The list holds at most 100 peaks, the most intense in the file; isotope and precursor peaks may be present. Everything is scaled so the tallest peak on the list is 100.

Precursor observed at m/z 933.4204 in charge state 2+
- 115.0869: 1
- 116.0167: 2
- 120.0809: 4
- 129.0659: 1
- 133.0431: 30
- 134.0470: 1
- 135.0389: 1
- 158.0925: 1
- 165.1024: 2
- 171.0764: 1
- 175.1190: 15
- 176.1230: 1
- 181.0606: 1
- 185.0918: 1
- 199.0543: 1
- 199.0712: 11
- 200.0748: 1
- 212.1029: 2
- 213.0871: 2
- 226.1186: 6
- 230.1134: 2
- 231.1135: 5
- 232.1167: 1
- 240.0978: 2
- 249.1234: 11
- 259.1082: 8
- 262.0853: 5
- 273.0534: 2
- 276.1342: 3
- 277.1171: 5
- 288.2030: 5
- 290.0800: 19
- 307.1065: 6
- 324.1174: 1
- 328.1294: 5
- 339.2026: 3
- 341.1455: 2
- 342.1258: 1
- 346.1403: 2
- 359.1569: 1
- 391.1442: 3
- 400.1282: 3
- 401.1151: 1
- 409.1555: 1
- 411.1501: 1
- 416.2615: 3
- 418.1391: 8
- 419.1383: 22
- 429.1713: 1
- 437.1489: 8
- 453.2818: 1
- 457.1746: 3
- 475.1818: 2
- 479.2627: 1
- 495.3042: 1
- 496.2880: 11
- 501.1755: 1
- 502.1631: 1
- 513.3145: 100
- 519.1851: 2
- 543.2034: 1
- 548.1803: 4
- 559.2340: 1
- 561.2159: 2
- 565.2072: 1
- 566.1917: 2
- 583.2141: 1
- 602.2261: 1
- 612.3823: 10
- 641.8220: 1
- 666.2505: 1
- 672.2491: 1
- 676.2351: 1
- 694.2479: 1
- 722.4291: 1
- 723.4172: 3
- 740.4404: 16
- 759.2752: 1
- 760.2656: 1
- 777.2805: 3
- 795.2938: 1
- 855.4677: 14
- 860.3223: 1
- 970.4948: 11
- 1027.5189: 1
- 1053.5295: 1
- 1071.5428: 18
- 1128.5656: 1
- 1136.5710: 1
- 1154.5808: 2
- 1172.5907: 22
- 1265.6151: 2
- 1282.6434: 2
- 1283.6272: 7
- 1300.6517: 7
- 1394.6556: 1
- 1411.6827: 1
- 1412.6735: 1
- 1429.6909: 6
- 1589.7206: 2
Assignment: EFC[Carbamidomethyl]EQTTDDQVPQLR [0.99]
Calculated mass: 1864.8261 Da; Intensity explained: 83%; Bonds covered: 13 of 14
Annotated peaks: {"120.0809": "imm F", "133.0431": "imm C(cam)", "134.0470": "imm C(cam)+i", "158.0925": "y1-NH3", "175.1190": "y1", "176.1230": "y1+i", "212.1029": "int. QT-H2O", "226.1186": "int. PQ", "230.1134": "int. QT", "249.1234": "a2", "259.1082": "b2-H2O", "262.0853": "int. C[Carbamidomethyl]E-CO", "277.1171": "b2", "288.2030": "y2", "290.0800": "int. C[Carbamidomethyl]E", "339.2026": "int. PQL", "341.1455": "int. EQT-H2O", "359.1569": "int. EQT", "400.1282": "int. C[Carbamidomethyl]EQ-H2O", "409.1555": "a3", "416.2615": "y3", "418.1391": "int. C[Carbamidomethyl]EQ", "419.1383": "b3-H2O", "437.1489": "b3", "495.3042": "y4-H2O", "496.2880": "y4-NH3", "513.3145": "y4", "519.1851": "int. C[Carbamidomethyl]EQT", "548.1803": "b4-H2O", "565.2072": "int. FC[Carbamidomethyl]EQ", "566.1917": "b4", "612.3823": "y5", "641.8220": "y11-H2O²⁺", "666.2505": "a5", "676.2351": "b5-H2O", "694.2479": "b5", "723.4172": "y6-NH3", "740.4404": "y6", "777.2805": "b6-H2O", "795.2938": "b6", "855.4677": "y7", "970.4948": "y8", "1053.5295": "y9-H2O", "1071.5428": "y9", "1154.5808": "y10-H2O", "1172.5907": "y10", "1282.6434": "y11-H2O", "1283.6272": "y11-NH3", "1300.6517": "y11", "1411.6827": "y12-H2O", "1412.6735": "y12-NH3", "1429.6909": "y12", "1589.7206": "y13"}

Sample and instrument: The study's record names Spodoptera frugiperda and Trichoplusia ni. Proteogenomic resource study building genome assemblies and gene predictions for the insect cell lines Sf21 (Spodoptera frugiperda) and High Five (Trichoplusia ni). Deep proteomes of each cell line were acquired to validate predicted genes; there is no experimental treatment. The sample: strain: Sf21; material: cells; extract: tryptic peptides, high pH reversed-phase prefractionated; method: MaxQuant Andromeda peak list, HCD FTMS. Proteolytic enzyme: trypsin. These are deconvoluted peaks, so an ion of higher charge, the precursor included, can appear at its 1+ m/z.